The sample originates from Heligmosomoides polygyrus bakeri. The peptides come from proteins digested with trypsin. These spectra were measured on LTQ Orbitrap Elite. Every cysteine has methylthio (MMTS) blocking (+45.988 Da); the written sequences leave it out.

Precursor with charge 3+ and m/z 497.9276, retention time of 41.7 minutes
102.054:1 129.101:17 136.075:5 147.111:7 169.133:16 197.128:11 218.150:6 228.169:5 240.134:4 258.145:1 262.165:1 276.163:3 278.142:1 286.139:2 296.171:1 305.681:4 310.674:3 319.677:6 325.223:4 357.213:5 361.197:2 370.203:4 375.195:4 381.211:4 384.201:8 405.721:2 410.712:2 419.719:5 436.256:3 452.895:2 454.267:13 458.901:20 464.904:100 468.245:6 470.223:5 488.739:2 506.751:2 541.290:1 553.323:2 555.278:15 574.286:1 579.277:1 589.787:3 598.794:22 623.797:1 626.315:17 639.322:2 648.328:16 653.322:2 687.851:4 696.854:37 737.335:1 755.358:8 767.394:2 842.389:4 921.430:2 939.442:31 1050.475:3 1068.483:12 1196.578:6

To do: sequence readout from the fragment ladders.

For the precursor at m/z 497.9276 in charge state 3+, the neutral mass is 1490.761 Da.

y series from the C-terminal end, starting value H2O + H+ (19.018):
y1 147.111: +128.093 = K
y2 218.150: +71.039 = A
y3 381.211: +163.061 = Y
y4 468.245: +87.034 = S
y5 555.278: +87.033 = S
y6 626.315: +71.037 = A
y7 755.358: +129.043 = E
y8 842.389: +87.031 = S
y9 939.442: +97.053 = P
y10 1068.483: +129.041 = E
y11 1196.578: +128.095 = K
Intact peptide (MH+) less the final y ion: 295.19 = a gap, not read here

These steps get as far as {295.19}KEPSEASSYAK, leaving the gaps open.

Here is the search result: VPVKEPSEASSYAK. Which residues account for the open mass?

- VPV: calculated 295.190, observed 295.19
Calculated mass 1490.762 Da; observed 1490.761 Da.

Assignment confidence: 0.99
Annotated peaks:
102.054: immonium E
129.101: y(1)-18
136.075: immonium Y
147.111: y(1)
169.133: a(2)
197.128: b(2)
218.150: y(2)
228.169: VK internal
240.134: KE-18 internal
258.145: KE internal
278.142: y(5)^2+
325.223: PVK internal
357.213: VKE internal
381.211: y(3)
454.267: PVKE internal
464.904: y(13)^3+
468.245: y(4)
470.223: y(9)^2+
555.278: y(5)
589.787: y(11)-18^2+
598.794: y(11)^2+
626.315: y(6)
639.322: y(12)-18^2+
648.328: y(12)^2+
687.851: y(13)-18^2+
696.854: y(13)^2+
755.358: y(7)
842.389: y(8)
921.430: y(9)-18
939.442: y(9)
1050.475: y(10)-18
1068.483: y(10)
1196.578: y(11)